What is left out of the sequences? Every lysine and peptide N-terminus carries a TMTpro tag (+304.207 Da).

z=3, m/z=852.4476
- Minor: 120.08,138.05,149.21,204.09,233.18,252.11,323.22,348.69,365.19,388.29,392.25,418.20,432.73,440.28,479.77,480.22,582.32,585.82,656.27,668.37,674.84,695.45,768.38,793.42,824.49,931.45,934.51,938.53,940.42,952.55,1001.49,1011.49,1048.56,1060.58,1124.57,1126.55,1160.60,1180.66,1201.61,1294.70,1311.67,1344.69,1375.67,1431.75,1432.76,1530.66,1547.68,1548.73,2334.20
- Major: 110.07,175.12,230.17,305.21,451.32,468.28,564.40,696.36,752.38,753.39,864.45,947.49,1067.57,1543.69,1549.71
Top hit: YNNPAM[Oxidation]LHNIDQEMLK [0.99]
Elemental formula: C99[13C]14H181N25[15N]4O33S2; Mass error: +1.6 ppm; Share of listed intensity explained: 54%; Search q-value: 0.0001; From protein: COP9 signalosome complex subunit 3 (Cops3, O88543); Protein positions: 367-382; Taxon: Mus musculus; Observed mass: 2554.321 Da; Residues the ladder does not order: none
Fragment annotation: imm. H 110.07 | int. HN 252.11 | cleaved tag 305.21 | int. LHN 365.19 | a1 440.28 | y1 451.32 | b1 468.28 | int. HNID 480.22 | y2 564.40 | b2 582.32 | a3 668.37 | y3 695.45 | b3 696.36 | b4 793.42 | y4 824.49 | b5 864.45 | b6-64 947.49 | y5 952.55 | b6 1011.49 | b7-64 1060.58 | y6 1067.57 | b7 1124.57 | y7 1180.66 | y8 1294.70 | b9-64 1311.67 | b9 1375.67 | y9 1431.75 | y9+i 1432.76

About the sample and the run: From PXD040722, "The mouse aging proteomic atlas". Origin (species): Mus musculus. Proteolysis was carried out with trypsin. The peptides were measured on Orbitrap Fusion Lumos.